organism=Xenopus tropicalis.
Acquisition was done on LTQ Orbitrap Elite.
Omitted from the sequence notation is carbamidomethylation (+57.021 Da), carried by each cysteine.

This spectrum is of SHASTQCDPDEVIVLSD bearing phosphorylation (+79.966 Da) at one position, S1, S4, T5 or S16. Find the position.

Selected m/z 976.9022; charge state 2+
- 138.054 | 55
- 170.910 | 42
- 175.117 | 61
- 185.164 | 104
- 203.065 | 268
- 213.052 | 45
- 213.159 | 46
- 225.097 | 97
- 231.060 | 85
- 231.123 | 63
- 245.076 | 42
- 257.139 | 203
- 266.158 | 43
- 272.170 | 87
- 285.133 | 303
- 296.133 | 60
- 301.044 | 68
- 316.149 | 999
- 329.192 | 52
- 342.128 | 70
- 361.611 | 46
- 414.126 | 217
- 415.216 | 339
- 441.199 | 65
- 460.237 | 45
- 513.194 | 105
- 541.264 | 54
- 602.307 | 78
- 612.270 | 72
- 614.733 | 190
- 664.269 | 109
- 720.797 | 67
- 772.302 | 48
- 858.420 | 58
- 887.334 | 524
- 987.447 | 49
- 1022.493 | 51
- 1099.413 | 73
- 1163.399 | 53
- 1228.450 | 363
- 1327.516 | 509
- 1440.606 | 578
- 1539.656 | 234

Placement on S16 fits b8 at 887.334, b12 at 1327.516 and b13 at 1440.606; placement on T5 does not. b8 at 887.334, b12 at 1327.516 and b13 at 1440.606 can be matched with the modification on S16, but not with it on S4. Supporting ion data: b8 at 887.334, b12 at 1327.516 and b13 at 1440.606. Fit: S16, not S1. Site assignment: S16 (SHASTQCDPDEVIVLS[+79.9663]D).

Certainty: very high, 99%
Assigned peaks:
- y3-H3PO4, 316.149
- b13, 1440.606
- b8, 887.334
- b12, 1327.516
- b11, 1228.450
- y4-H3PO4, 415.216
- y2-H3PO4, 203.065
- b14, 1539.656
- y3, 414.126
- b11++, 614.733
- b12++, 664.269
- y4, 513.194
- VI-CO internal, 185.164
- b2, 225.097
- b10, 1099.413
- b6, 612.270
- PDE internal, 342.128
- y2, 301.044
- b13++, 720.797
- PDEV internal, 441.199
- b3, 296.133
- b7, 772.302
- VI internal, 213.159
- DE internal, 245.076